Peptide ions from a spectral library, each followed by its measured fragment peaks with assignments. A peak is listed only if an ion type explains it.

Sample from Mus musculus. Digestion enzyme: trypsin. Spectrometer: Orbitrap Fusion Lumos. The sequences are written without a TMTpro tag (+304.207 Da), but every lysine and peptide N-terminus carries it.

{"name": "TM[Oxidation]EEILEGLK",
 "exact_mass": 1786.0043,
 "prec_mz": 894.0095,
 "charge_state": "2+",
 "masses": [305.214, 378.267, 406.261, 451.319, 489.298, 553.294, 564.403, 618.341, 621.424, 682.340, 732.455, 747.383, 750.466, 811.380, 860.466, 863.550, 896.473, 924.465, 973.550, 976.633, 1037.547, 1102.591, 1105.678, 1159.614, 1166.587, 1223.609, 1234.723, 1272.699, 1317.752, 1336.699, 1381.756],
 "heights": [38, 11, 38, 100, 11, 5, 22, 15, 79, 13, 8, 44, 58, 41, 50, 61, 8, 36, 42, 21, 20, 48, 15, 30, 29, 11, 11, 26, 15, 14, 6],
 "label": ["intact tag", "a1", "b1", "y1", "b2-CH4SO", "b2", "y2", "b3-CH4SO", "y3", "b3", "y4-H2O", "b4-CH4SO", "y4", "b4", "b5-CH4SO", "y5", "a5", "b5", "b6-CH4SO", "y6", "b6", "b7-CH4SO", "y7", "b8-CH4SO", "b7", "b8", "y8", "b9-CH4SO", "y9-CH4SO", "b9", "y9"]}
Assignment confidence: confident

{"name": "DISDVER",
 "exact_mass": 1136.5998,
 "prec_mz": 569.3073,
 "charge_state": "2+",
 "masses": [112.087, 157.108, 158.092, 175.119, 201.123, 203.066, 229.118, 287.135, 298.140, 302.135, 304.161, 305.214, 316.150, 386.203, 403.230, 420.241, 431.177, 501.230, 505.330, 518.256, 533.325, 588.263, 602.346, 605.289, 620.357, 700.363, 717.373, 718.373, 735.383, 806.456, 834.452],
 "heights": [3, 1, 7, 76, 3, 1, 5, 10, 2, 1, 6, 3, 2, 6, 100, 33, 3, 4, 2, 4, 11, 2, 2, 6, 7, 3, 3, 95, 96, 2, 18],
 "label": ["imm R-NH3", "y1-H2O", "y1-NH3", "y1", "internal IS", "internal SD", "internal VE", "y2-NH3", "internal ISD-H2O", "internal SDV", "y2", "intact tag", "internal ISD", "y3-NH3", "y3", "b1", "internal SDVE", "y4-NH3", "a2", "y4", "b2", "y5-NH3", "b3-H2O", "y5", "b3", "y6-H2O", "b4-H2O", "y6", "b4", "a5", "b5"]}
Assignment confidence: confident

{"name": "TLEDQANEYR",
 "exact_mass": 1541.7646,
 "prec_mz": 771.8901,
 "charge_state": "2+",
 "masses": [112.087, 136.075, 158.092, 175.118, 244.092, 305.214, 321.155, 338.181, 378.266, 406.262, 467.224, 564.240, 581.266, 648.387, 652.304, 762.349, 762.884, 763.413, 780.362, 863.472, 891.471, 895.388, 962.510, 1024.430, 1076.550, 1137.515, 1205.593],
 "heights": [3, 9, 8, 30, 9, 25, 13, 53, 4, 17, 8, 9, 5, 17, 8, 10, 5, 30, 100, 3, 14, 23, 8, 7, 6, 13, 11],
 "label": ["imm R-NH3", "imm Y", "y1-NH3", "y1", "internal DQ", "intact tag", "y2-NH3", "y2", "a1", "b1", "y3", "y4-NH3", "y4", "b3", "y5", "y6-H2O", "precursor-H2O++", "b4", "y6", "a5", "b5", "y7", "b6", "y8", "b7", "y9", "b8"]}
Assignment confidence: confident

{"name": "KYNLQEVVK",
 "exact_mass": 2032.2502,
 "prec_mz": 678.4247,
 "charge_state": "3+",
 "masses": [305.214, 369.262, 451.319, 550.388, 649.456, 684.392, 737.517, 778.497, 889.532, 900.578, 906.550, 1014.621, 1019.638, 1127.703, 1133.677, 1227.766, 1255.765, 1296.747, 1384.804, 1455.874, 1483.875, 1582.939],
 "heights": [32, 16, 98, 57, 40, 6, 13, 33, 10, 5, 23, 61, 12, 35, 6, 11, 52, 13, 100, 11, 47, 21],
 "label": ["intact tag", "b1++", "y1", "y2", "y3", "b6-NH3++", "b1", "y4", "y5-NH3", "b2", "y5", "b3", "y6", "b4", "y7", "a5", "b5", "y8", "b6", "a7", "b7", "b8"]}
Assignment confidence: confident

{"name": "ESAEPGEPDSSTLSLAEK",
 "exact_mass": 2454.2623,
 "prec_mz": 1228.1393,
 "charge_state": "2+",
 "masses": [284.122, 300.118, 305.214, 406.260, 434.257, 451.320, 521.289, 564.330, 580.364, 592.325, 693.374, 721.369, 764.484, 818.423, 851.515, 875.440, 964.598, 976.492, 1004.486, 1065.646, 1239.711, 1451.795, 1637.870, 1734.908],
 "heights": [5, 6, 13, 7, 27, 28, 21, 8, 19, 26, 25, 100, 21, 6, 25, 7, 7, 7, 32, 9, 20, 29, 6, 26],
 "label": ["internal EPG", "internal PDS", "intact tag", "a1", "b1", "y1", "b2", "a3", "y2", "b3", "a4", "b4", "y4", "b5", "y5", "b6", "y6", "a7", "b7", "y7", "y9", "y11", "y13", "y14"]}
Assignment confidence: confident